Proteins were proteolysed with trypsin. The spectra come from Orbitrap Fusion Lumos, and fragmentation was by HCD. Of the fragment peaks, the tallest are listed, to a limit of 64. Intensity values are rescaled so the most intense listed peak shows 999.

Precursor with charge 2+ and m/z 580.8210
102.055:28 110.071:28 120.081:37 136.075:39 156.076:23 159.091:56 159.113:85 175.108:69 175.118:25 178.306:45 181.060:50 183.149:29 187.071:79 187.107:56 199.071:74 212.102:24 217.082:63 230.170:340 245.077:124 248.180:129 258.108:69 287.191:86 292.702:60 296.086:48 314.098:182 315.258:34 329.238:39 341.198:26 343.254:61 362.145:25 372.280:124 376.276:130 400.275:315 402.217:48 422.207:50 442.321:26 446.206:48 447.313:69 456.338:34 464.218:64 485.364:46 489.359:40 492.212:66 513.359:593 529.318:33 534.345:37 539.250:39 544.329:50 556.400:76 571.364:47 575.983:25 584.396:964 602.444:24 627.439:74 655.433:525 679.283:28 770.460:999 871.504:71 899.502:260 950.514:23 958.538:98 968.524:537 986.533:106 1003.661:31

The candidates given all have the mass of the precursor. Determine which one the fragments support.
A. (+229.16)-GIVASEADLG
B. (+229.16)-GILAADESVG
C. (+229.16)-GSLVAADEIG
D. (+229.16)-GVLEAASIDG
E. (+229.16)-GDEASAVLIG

B, sequence (+229.16)-GILAADESVG. Tally of matched b and y ions: 2 for A, 9 for B, 1 for C, 2 for D and 2 for E.

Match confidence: near certain
Explained peaks: 102.06 -> immonium E, 159.11 -> SV-CO internal, 175.11 -> y2+, 187.07 -> AD internal, 187.11 -> SV internal, 199.07 -> ES-H2O internal, 217.08 -> ES internal, 230.17 -> whole tag, 245.08 -> DE internal, 258.11 -> AAD internal, 287.19 -> b1+, 372.28 -> a2+, 400.28 -> b2+, 485.36 -> a3+, 513.36 -> b3+, 556.40 -> a4+, 584.40 -> b4+, 627.44 -> a5+, 655.43 -> b5+, 770.46 -> b6+, 871.50 -> a7+, 899.50 -> b7+, 958.54 -> a8+, 968.52 -> b8-H2O+, 986.53 -> b8+